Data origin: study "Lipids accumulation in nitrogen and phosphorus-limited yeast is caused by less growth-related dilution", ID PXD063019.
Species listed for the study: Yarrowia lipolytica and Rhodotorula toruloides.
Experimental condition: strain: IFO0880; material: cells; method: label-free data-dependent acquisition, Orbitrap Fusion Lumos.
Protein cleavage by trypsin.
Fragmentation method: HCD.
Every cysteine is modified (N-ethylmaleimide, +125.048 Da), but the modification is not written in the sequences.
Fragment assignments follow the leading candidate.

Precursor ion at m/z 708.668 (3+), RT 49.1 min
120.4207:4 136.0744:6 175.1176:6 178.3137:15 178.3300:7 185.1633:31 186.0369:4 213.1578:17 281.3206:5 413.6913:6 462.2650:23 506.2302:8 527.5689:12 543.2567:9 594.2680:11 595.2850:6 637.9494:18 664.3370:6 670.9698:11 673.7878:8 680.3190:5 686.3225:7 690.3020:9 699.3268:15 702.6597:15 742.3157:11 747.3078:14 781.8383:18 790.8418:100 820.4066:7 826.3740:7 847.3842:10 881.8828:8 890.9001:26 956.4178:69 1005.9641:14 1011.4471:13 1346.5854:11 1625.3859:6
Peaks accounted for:
m/z 136.0744: immonium Y
m/z 175.1176: y1
m/z 185.1633: a2
m/z 213.1578: b2
m/z 413.6913: y8^2+
m/z 506.2302: y10^2+
m/z 543.2567: y5
m/z 594.2680: y17^3+
m/z 637.9494: y18^3+
m/z 670.9698: y19^3+
m/z 673.7878: y13^2+
m/z 702.6597: precursor-18^3+
m/z 742.3157: y14^2+
m/z 781.8383: y15-18^2+
m/z 790.8418: y15^2+
m/z 826.3740: y8
m/z 847.3842: y16^2+
m/z 881.8828: y17-18^2+
m/z 890.9001: y17^2+
m/z 956.4178: y18^2+
m/z 1005.9641: y19^2+
m/z 1011.4471: y10
Best match: LVMSLPHGYDGQGPEHSSGR
Confidence: 99%
PTMs: none
Chemical formula: C90H138N28O30S
Theoretical neutral mass: 2122.9854 Da
Intensity explained: 73%
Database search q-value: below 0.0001
Specificity: one end was not made by the enzyme